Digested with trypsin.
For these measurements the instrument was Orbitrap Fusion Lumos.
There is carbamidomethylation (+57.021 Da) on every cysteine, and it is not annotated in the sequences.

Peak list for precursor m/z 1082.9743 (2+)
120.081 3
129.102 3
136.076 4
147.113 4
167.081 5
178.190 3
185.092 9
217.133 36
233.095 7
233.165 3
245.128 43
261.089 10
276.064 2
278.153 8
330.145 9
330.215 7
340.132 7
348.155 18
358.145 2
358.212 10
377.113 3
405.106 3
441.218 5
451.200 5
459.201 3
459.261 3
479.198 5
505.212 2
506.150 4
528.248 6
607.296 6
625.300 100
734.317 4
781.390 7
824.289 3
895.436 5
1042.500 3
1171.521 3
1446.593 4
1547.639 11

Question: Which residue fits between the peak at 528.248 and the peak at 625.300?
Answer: A difference of 97.052 is observed; it matches proline (P), residue mass 97.053.

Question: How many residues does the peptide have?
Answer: It contains 18 residues.

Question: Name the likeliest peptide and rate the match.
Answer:
1. EMPFITCDEFNGVPSYMK, 99%

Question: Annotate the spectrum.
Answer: 625.30 y5, 245.13 PF internal, 217.13 PF-CO internal, 348.16 PSY internal, 1547.64 y13, 358.21 PFI internal, 261.09 b2, 185.09 PS internal, 330.15 a3, 278.15 y2, 340.13 b3-H2O, 781.39 y7, 233.10 a2, 528.25 y4, 607.30 y5-H2O, 895.44 y8, 167.08 PS-H2O internal, 441.22 y3, 479.20 PSYM internal, 136.08 Imm-Y, 734.32 PFITCD internal, 147.11 y1, 1446.59 y12, 459.26 PFIT internal, 1042.50 y9, 405.11 CDE internal, 120.08 Imm-F, 129.10 y1-H2O, 377.11 TCD internal, 505.21 b4, 358.15 b3, 276.06 CD internal

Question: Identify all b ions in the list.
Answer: b2, b3 and b4.

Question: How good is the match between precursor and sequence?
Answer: Referenced to the computed m/z of 1082.9730, the error is +1.2 ppm.

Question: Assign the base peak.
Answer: m/z 625.300 represents y5, namely the last 5 residues (PSYMK), charge 1+.

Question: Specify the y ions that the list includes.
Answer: y1, y2, y3, y4, y5, y7, y8, y9, y12 and y13.